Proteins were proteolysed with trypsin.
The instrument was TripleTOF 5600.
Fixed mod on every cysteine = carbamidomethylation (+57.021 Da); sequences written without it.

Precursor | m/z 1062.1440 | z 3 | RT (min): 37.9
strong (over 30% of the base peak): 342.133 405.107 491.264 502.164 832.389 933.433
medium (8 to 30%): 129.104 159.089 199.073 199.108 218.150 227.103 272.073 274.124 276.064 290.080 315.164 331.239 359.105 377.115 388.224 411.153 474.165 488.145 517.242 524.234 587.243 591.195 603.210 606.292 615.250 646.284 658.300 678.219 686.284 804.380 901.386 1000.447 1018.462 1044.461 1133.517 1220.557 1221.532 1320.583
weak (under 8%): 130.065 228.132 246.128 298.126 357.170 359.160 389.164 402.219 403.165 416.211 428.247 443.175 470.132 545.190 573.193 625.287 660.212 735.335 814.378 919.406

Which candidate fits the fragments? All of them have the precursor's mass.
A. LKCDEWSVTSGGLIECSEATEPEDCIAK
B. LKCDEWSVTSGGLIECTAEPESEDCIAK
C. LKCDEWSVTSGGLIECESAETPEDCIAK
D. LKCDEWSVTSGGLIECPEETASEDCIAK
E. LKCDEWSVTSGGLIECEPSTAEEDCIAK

C - LKCDEWSVTSGGLIECESAETPEDCIAK.

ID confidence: 0.99
Peak assignments: 159.089: Imm-W, 199.108: TP internal, 218.150: y2, 227.103: PE internal, 246.128: CI-CO internal, 274.124: CI internal, 276.064: CD internal, 290.080: EC internal, 315.164: SGGL internal, 331.239: y3, 342.133: PED internal, 359.105: CES-H2O internal, 359.160: y6-H2O^2, 377.115: CES internal, 402.219: b3, 403.165: IEC internal, 405.107: CDE internal, 443.175: TPED internal, 491.264: y4, 502.164: PEDC internal, 517.242: b4, 606.292: y5, 615.250: PEDCI internal, 646.284: b5, 686.284: PEDCIA internal, 735.335: y6, 814.378: y7-H2O, 832.389: y7, 901.386: b7-H2O, 919.406: b7, 933.433: y8, 1000.447: b8-H2O, 1018.462: b8, 1044.461: y9-H2O, 1133.517: y10, 1220.557: y11, 1320.583: b12